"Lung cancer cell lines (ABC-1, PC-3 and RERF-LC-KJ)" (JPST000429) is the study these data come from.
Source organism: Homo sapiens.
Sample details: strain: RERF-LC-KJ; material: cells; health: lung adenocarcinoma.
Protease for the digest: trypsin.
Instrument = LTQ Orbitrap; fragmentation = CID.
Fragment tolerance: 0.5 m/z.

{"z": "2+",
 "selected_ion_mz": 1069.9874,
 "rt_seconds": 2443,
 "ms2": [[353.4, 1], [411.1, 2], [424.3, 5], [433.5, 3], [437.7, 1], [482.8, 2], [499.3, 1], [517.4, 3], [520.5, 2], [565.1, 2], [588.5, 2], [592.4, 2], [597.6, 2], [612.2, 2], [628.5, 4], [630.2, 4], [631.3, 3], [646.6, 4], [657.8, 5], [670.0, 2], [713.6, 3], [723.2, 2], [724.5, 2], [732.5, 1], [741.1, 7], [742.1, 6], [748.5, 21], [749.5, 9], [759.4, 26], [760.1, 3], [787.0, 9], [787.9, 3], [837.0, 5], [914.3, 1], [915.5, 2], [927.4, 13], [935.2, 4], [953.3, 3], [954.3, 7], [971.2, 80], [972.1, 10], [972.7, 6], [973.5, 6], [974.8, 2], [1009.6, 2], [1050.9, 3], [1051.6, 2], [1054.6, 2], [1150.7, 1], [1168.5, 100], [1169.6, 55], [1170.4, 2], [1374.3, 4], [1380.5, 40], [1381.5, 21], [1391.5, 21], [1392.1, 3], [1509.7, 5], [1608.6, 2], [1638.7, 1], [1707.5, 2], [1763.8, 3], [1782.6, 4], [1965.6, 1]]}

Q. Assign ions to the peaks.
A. y6 = 748.5 | y10 = 1168.5 | y12 +PD = 1380.5 | y13 +E = 1509.7 | y16 +GSE = 1782.6 | y17^2 +A = 927.4 | b7 = 630.2 | b8 +E = 759.4 | b10 +PD = 971.2 | b14 = 1391.5 | b7-18 = 612.2 | b8-18 = 741.1 | b10-18 = 953.3 | b10-17 = 954.3 | y6 13C = 749.5 | b10 13C = 972.1 | y10 13C = 1169.6 | y12 13C = 1381.5

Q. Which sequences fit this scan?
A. AITAGSEEPDPPPEPMSEER (0.99)

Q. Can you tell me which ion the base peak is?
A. At m/z 1168.5: y10, corresponding to the last 10 residues (PPPEPMSEER), charge 1+.

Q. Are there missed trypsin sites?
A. Count: 0.

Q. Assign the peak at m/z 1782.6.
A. The peak at m/z 1782.6 belongs to y16, i.e. the last 16 residues (GSEEPDPPPEPMSEER), charge 1+.

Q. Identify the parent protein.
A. Hsp70-binding protein 1 (HSPBP1, Q9NZL4), residues 52 to 71.